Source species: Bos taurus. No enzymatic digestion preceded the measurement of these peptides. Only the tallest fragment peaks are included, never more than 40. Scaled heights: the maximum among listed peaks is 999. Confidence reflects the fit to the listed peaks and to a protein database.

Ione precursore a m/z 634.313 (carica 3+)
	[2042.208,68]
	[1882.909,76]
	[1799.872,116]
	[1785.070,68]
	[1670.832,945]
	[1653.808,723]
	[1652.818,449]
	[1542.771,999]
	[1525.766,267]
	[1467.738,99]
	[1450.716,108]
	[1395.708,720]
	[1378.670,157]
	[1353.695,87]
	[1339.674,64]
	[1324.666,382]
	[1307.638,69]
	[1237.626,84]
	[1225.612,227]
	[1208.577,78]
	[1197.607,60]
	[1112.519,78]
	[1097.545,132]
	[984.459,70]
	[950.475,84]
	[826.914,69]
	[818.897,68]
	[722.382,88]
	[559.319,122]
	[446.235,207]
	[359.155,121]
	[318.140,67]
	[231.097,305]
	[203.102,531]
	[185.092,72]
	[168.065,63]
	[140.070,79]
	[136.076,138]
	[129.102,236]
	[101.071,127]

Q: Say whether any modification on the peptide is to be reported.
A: No modification to report.

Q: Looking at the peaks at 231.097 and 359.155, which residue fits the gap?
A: The gap is 128.058, which matches glutamine (Q), residue mass 128.059.

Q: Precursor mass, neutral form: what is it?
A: 1899.917 Da = 3 × (m/z − 1.00728).

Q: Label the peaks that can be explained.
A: 318.14 is y3, 446.24 is y4, 559.32 is y5, 722.38 is y6, 1237.63 is y10, 1324.67 is y11, 1395.71 is y12, 1542.77 is y13, 1670.83 is y14, 1799.87 is y15, 231.10 is b2, 359.16 is b3, 1307.64 is y11-NH3, 1378.67 is y12-NH3, 1652.82 is y14-H2O, 1653.81 is y14-NH3, 826.91 is y14-H2O++, 203.10 is a2, 101.07 is imm(Q), 136.08 is imm(Y)

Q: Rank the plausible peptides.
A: {"TEQFASMRDLYIKNGQ": "high"}

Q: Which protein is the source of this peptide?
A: Ras-related protein Rap-2c (RAP2C, Q08DI5), residues 61 to 76; number of other genes with the same peptide: 2.

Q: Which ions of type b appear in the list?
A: b2 and b3.